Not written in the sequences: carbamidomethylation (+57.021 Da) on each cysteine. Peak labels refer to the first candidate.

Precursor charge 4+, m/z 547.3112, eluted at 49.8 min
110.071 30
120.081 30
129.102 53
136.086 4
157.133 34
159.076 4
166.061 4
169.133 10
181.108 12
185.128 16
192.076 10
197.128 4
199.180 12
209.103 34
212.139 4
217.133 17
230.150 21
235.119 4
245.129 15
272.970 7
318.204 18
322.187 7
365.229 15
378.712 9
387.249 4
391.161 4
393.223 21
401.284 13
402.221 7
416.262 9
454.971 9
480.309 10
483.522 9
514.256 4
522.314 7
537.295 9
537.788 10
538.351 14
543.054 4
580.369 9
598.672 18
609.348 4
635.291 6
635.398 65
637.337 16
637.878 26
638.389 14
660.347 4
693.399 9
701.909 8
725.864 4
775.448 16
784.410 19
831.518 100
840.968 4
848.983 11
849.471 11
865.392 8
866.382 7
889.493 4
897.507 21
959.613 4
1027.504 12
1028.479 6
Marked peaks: 110.071 (H immonium) | 120.081 (F immonium) | 157.133 (a2) | 169.133 (int(PV-CO)) | 181.108 (int(AH-CO)) | 185.128 (b2) | 197.128 (int(PV)) | 209.103 (int(AH)) | 212.139 (int(TK-H2O)) | 217.133 (int(PF-CO)) | 230.150 (int(TK)) | 235.119 (int(HP)) | 245.129 (int(PF)) | 318.204 (y5 2+) | 322.187 (int(LAH)) | 365.229 (a4) | 387.249 (y10 3+) | 391.161 (int(FQD)) | 393.223 (b4) | 401.284 (y3) | 416.262 (y7 2+) | 480.309 (y8 2+) | 483.522 (y16 4+) | 514.256 (b9 2+) | 522.314 (y9-NH3 2+) | 538.351 (y4) | 543.054 (parent-NH3 4+) | 580.369 (y10 2+) | 598.672 (y15 3+) | 609.348 (a6) | 635.398 (y5) | 637.337 (b6) | 637.878 (y11 2+) | 693.399 (y12-NH3 2+) | 701.909 (y12 2+) | 775.448 (y13 2+) | 784.410 (b7) | 831.518 (y7) | 848.983 (y14 2+) | 897.507 (y15 2+) | 959.613 (y8) | 1027.504 (b9)
Best hit: ALAHPFFQDVTKPVPHLRL - 0.99
Calculated mass: 2185.2160 Da; Mass error: -0.2 ppm; Explained intensity: 77%; Backbone bonds with an ion: 13 of 18; Observed mass: 2185.216 Da

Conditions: The sample was sourced from Homo sapiens. Ion dissociation was performed by HCD.